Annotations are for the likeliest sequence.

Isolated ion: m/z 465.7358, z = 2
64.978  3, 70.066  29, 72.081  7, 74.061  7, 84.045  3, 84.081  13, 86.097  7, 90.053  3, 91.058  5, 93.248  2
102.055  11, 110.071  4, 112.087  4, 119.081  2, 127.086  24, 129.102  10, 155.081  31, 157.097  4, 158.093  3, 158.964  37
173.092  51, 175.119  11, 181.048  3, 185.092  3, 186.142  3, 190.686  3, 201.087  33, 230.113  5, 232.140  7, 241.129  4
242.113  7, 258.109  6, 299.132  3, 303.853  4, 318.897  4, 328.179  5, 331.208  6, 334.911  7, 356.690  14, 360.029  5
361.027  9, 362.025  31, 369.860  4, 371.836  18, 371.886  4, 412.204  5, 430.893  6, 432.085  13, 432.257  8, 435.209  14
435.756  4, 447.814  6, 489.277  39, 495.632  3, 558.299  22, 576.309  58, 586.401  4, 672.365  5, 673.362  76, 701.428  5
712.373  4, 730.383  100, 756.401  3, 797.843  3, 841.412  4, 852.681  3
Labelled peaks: {"immonium P": 70.066, "immonium V": 72.081, "immonium T": 74.061, "immonium E-H2O": 84.045, "immonium E": 102.055, "immonium R-NH3": 112.087, "int GP-CO": 127.086, "int VG-CO": 129.102, "int GP": 155.081, "int VG": 157.097, "y1-NH3": 158.093, "a2": 173.092, "y1": 175.119, "int PS": 185.092, "b2": 201.087, "a3": 230.113, "y2": 232.140, "int GPS": 242.113, "b3": 258.109, "int GPSG": 299.132, "y7-H2O++": 328.179, "y3": 331.208, "y8-H2O++": 356.690, "y4": 432.257, "y5": 489.277, "y6-H2O": 558.299, "y6": 576.309, "y7": 673.362, "y8-H2O": 712.373, "y8": 730.383, "y9-H2O": 841.412}
Best hit: AEGPSGTVGR
Chance of being right: 0.99
Mods: none
Formula: C37H63N13O15
Error: +0.4 ppm
Explained intensity: 71%
Bonds covered: 8 of 9
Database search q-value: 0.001
Protein: DUF1512 domain-containing protein (NVIE_007830, A0A060HP75)
Location: 261-270
Species: Nitrososphaera viennensis

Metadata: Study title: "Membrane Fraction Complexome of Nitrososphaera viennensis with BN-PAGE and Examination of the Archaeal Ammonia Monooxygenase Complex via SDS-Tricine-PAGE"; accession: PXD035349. Organism of origin: Nitrososphaera viennensis EN76. The study characterises the membrane protein complexes of the ammonia-oxidizing archaeon Nitrososphaera viennensis to determine the subunit composition of the ammonia monooxygenase (AMO) complex. Membrane proteins from bioreactor-grown cells were separated by blue native PAGE, and gel bands were analysed by proteomics. The main AMO band was further resolved by SDS-Tricine-PAGE, and an AmoC band was digested with trypsin, chymotrypsin or GluC to distinguish AmoC homologs. The sample: strain: EN76; material: membrane fraction; medium: freshwater medium with ammonium chloride and pyruvate; setting: continuous bioreactor culture; extract: n-dodecyl-beta-D-maltoside solubilised membrane proteins, gel bands. Enzyme: trypsin. The instrument used was Q Exactive HF. Fragment m/z values are singly charged equivalents where a charge could be assigned, and as recorded otherwise.